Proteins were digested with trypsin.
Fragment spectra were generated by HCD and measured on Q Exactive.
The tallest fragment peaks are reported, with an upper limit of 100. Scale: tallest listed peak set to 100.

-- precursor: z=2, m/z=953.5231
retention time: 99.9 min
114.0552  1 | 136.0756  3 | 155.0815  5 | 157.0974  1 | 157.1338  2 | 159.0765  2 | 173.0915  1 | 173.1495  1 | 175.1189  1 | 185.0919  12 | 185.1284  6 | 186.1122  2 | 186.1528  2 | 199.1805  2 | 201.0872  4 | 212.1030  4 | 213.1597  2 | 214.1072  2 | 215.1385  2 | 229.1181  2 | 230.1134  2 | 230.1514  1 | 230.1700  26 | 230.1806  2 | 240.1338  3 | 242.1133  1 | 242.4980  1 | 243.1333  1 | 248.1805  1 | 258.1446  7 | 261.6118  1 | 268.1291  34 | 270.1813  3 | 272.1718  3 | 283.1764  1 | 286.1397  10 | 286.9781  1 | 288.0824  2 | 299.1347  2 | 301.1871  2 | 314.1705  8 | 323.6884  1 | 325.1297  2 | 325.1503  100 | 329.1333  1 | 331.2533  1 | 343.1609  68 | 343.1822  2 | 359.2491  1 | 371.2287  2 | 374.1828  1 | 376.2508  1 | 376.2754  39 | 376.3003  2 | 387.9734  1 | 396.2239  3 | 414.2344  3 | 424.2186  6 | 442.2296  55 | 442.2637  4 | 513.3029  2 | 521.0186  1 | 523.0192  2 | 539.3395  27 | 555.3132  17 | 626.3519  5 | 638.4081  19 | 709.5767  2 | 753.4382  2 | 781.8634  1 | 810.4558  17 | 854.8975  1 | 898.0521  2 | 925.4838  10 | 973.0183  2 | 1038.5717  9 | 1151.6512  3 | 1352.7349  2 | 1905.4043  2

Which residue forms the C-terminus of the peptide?
Lysine, symbol K.

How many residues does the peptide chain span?
Peptide length = 16 residues.

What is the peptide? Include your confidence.
[Acetyl]-AATGVLAEIIDGDVYK[TMT6plex]
Certainty: 0.99

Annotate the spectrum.
325.15,b4-H2O
343.16,b4
442.23,b5
376.28,y1
268.13,b3-H2O
539.34,y2
230.17,cleaved tag
638.41,y3
810.46,y5
555.31,b6
185.09,b2
286.14,b3
925.48,y6
1038.57,y7
314.17,int(LAE)
258.14,a3
424.22,b5-H2O
185.13,int(LA)
155.08,int(AT-H2O)
626.35,b7
212.10,int(ATG-H2O)
201.09,int(AE)
414.23,a5
270.18,int(GVL)
1151.65,y8
136.08,Imm-Y
230.11,int(ATG)
213.16,int(VL)
371.23,int(TGVL)
753.44,y4
159.08,int(TG)
215.14,int(EI-CO)
229.12,int(ID)
157.13,int(LA-CO)
288.08,int(DGD)
243.13,int(EI)
173.09,int(AT)
359.25,y1-NH3
114.06,b1
157.10,a2

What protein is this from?
NADP-dependent glyceraldehyde-3-phosphate dehydrogenase (GAPN, P81406, Pisum sativum), residues 2 to 17.

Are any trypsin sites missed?
No.